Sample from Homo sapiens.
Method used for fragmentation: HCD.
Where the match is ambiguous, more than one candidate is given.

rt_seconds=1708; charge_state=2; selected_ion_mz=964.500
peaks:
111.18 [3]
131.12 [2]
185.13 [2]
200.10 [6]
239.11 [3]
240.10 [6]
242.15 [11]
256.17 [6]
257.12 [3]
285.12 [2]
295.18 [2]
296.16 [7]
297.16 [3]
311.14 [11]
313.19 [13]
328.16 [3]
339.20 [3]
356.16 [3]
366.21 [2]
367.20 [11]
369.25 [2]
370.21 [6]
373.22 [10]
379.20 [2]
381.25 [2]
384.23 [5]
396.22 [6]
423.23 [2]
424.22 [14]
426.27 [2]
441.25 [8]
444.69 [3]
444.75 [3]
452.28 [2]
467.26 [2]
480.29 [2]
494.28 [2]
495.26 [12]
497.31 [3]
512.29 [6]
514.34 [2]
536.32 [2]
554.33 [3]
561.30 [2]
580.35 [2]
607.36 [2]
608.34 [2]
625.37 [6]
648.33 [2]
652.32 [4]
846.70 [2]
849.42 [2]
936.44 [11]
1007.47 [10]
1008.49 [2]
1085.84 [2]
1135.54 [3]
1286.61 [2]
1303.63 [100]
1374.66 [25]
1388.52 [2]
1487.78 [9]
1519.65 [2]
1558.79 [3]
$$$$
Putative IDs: {"LQQALAPAQASSNSSTPTR": "very strong"}
Modified residues: none
Theoretical neutral mass: 1926.9759 Da
Bond coverage: 11 of 18
Order not shown by the fragments: L1-Q2, P7-A8, S11-N13, S15-T16, P17-R19
Explained peaks:
373.22	y3
561.30	y5
648.33	y6
936.44	y9
1007.47	y10
1135.54	y11
1303.63	y13
652.32	y13++
1374.66	y14
1558.79	y16
242.15	b2
370.21	b3
441.25	b4
554.33	b5
625.37	b6
1286.61	y13-NH3
423.23	b4-H2O
424.22	b4-NH3
536.32	b5-H2O
607.36	b6-H2O
608.34	b6-NH3
185.13	internal AL
200.10	internal QA
256.17	internal ALA
257.12	internal QQ
297.16	internal PAQ
313.19	internal QAL
328.16	internal QQA
384.23	internal QALA